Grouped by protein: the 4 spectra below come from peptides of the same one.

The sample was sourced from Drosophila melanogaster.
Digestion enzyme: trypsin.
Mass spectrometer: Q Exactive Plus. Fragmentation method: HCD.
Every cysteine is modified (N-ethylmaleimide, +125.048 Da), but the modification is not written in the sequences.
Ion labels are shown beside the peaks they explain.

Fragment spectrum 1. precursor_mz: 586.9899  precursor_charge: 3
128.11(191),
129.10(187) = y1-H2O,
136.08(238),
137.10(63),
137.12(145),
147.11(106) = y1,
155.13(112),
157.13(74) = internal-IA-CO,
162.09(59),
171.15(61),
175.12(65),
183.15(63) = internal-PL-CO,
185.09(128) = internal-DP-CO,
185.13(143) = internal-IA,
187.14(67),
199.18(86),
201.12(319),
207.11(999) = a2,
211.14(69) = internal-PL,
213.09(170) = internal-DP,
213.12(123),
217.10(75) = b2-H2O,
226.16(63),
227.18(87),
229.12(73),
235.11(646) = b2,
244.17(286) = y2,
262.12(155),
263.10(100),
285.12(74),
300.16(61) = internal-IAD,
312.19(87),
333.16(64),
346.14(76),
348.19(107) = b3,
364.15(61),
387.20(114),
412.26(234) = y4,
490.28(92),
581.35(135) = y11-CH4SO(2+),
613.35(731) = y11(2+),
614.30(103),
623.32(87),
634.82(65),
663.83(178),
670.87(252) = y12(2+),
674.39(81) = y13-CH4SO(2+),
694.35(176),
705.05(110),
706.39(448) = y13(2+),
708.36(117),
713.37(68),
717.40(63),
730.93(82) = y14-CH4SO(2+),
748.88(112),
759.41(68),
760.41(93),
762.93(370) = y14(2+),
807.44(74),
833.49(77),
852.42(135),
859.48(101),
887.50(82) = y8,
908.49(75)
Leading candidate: SFIADPLQTM[+15.9949]KVPAPK 0.99

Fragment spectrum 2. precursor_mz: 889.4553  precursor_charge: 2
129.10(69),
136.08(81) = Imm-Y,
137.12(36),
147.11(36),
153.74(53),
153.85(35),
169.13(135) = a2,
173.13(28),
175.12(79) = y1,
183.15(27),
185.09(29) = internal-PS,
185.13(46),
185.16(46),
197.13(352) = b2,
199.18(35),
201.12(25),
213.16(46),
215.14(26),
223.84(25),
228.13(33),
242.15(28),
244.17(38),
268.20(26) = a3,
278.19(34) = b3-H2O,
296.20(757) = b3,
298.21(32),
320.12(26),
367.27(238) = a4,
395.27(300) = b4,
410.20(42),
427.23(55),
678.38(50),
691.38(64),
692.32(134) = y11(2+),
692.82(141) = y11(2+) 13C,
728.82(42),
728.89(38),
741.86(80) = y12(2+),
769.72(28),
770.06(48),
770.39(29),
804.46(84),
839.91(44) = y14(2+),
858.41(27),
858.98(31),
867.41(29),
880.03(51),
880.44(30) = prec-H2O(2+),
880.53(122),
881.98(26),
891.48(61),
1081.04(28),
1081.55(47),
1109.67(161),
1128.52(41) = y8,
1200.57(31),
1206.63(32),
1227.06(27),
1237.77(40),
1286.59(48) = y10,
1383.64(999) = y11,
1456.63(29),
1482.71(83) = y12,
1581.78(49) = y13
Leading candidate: VPVVPSACFVNTYTR 0.99

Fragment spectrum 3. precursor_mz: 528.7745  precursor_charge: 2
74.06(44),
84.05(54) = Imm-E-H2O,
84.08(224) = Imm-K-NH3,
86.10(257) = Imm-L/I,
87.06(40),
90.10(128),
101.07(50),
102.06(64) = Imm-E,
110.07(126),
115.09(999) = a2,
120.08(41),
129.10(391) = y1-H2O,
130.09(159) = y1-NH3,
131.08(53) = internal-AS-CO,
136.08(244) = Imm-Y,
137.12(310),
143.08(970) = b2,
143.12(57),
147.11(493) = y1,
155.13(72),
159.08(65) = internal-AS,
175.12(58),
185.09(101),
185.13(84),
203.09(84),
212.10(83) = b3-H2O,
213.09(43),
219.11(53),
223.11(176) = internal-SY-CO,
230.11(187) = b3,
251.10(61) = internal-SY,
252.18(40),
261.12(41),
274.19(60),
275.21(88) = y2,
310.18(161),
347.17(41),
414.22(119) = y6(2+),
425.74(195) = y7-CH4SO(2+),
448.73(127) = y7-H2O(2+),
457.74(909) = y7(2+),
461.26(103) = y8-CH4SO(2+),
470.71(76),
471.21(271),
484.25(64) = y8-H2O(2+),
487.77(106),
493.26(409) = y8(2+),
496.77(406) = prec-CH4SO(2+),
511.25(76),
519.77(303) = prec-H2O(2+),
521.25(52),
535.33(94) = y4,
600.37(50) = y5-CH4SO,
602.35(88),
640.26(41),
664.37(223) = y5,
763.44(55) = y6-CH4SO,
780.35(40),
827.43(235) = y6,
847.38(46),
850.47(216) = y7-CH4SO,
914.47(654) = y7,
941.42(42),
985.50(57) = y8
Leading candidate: AASYEM[+15.9949]LKK 0.99

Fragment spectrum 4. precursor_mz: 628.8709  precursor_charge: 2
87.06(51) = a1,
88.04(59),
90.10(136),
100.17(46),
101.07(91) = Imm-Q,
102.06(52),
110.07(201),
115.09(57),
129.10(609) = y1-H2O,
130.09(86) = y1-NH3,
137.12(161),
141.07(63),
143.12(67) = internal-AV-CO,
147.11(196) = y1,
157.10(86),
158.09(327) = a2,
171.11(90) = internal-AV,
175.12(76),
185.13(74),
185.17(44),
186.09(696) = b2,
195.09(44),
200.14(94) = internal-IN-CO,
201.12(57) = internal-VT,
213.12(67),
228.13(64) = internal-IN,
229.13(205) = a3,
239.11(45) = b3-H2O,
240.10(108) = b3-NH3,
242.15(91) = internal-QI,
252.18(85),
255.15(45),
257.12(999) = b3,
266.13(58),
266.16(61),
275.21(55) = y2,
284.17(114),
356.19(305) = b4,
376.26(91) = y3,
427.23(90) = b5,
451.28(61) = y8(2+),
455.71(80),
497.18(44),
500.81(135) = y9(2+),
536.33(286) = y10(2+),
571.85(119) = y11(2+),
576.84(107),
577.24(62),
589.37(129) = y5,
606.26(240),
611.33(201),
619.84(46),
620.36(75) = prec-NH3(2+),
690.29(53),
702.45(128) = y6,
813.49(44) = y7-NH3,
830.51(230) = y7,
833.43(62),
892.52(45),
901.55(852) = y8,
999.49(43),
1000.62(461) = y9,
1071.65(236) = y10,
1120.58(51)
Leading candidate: NAAVAQINVTKK 0.99

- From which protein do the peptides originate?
  RE66761p (Tom70, Q8MT29).

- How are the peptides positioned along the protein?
  AASYEMLKK (136-144), VPVVPSACFVNTYTR (224-238), SFIADPLQTMKVPAPK (239-254), NAAVAQINVTKK (556-567).

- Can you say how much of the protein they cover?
  9% coverage, from 52 of 589 residues.